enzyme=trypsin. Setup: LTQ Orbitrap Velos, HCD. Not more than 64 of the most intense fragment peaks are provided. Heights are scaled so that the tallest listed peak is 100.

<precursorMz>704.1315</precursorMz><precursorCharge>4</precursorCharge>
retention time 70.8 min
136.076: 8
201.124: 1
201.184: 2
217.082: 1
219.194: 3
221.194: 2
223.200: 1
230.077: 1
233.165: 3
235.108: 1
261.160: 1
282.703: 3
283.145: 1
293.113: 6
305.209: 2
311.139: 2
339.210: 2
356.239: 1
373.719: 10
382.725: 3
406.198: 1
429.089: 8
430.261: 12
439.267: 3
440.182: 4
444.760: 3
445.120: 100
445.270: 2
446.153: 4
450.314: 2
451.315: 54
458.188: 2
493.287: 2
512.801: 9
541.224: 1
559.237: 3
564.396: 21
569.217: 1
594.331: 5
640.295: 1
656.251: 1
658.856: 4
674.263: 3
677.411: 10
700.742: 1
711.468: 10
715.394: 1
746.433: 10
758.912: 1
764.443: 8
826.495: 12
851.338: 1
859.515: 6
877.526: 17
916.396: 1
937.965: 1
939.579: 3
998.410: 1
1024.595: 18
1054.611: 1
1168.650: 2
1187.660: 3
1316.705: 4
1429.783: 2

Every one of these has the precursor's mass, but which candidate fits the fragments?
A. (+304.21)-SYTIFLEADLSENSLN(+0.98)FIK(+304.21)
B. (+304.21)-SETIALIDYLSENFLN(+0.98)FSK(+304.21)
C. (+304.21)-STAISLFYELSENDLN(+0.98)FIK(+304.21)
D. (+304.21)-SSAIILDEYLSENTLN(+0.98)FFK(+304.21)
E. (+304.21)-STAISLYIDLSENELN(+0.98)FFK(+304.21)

Best fit: C

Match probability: 0.99
Fragment ions: 136.08 imm(Y), 201.12 internal IS, 217.08 internal SE, 230.08 internal ND, 233.17 internal LF-CO, 261.16 internal LF, 282.70 y2²⁺, 283.15 internal FY-CO, 293.11 internal YE, 305.21 intact tag, 311.14 internal FY, 356.24 y3²⁺, 406.20 internal YEL, 440.18 internal FYE, 446.15 internal SEND, 451.32 y1, 458.19 internal NDLN(+0.98), 493.29 b2, 564.40 y2, 677.41 b4, 711.47 y3, 746.43 b5-H2O, 764.44 b5, 826.50 y4, 859.52 b6-H2O, 877.53 b6, 939.58 y5, 1024.60 b7, 1054.61 y6, 1168.65 y7, 1187.66 b8, 1316.71 b9, 1429.78 b10